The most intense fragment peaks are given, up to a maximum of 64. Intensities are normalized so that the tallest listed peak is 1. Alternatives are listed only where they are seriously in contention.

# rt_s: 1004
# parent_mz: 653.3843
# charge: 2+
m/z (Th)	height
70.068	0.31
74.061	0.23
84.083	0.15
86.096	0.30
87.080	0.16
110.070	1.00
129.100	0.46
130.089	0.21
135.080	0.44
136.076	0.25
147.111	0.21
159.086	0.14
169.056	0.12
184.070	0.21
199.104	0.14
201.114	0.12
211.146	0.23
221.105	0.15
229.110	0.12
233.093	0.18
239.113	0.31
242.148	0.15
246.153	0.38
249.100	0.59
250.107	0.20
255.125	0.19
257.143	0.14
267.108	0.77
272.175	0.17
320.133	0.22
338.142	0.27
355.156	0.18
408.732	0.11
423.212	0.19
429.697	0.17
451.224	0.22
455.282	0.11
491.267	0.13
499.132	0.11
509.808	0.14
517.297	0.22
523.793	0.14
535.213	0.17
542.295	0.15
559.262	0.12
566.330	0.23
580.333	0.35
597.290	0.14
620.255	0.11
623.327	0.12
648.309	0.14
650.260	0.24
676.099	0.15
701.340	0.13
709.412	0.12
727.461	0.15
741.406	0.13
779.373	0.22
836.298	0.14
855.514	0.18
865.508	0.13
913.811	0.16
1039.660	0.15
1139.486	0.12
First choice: HEAIKPLAWLK [0.99]
PTMs: none
Calculated mass: 1304.7605 Da
Bond coverage: 7 of 10
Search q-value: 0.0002
Protein: THAP domain-containing protein 4 (107964437, A0A7M7IFU5)
Observed mass: 1304.754 Da
Specificity: one end was not made by the enzyme
Residues whose order the peaks leave open: H1-E2, P6-L7, A8-W9
Peak annotations: P immonium = 70.068, K-NH3 immonium = 84.083, L/I immonium = 86.096, H immonium = 110.070, y1-H2O+ = 129.100, y1-NH3+ = 130.089, y1+ = 147.111, internal PL = 211.146, a2+ = 239.113, b2-H2O+ = 249.100, b2-H2O+ isotope = 250.107, b2+ = 267.108, b3-H2O+ = 320.133, b3+ = 338.142, b4+ = 451.224, y4+ = 517.297, b9++ = 523.793, b10++ = 580.333, y6+ = 727.461, y7+ = 855.514, y9+ = 1039.660

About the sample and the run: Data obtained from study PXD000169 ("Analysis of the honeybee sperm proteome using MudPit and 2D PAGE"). Source species: Apis mellifera. The sample was digested using trypsin.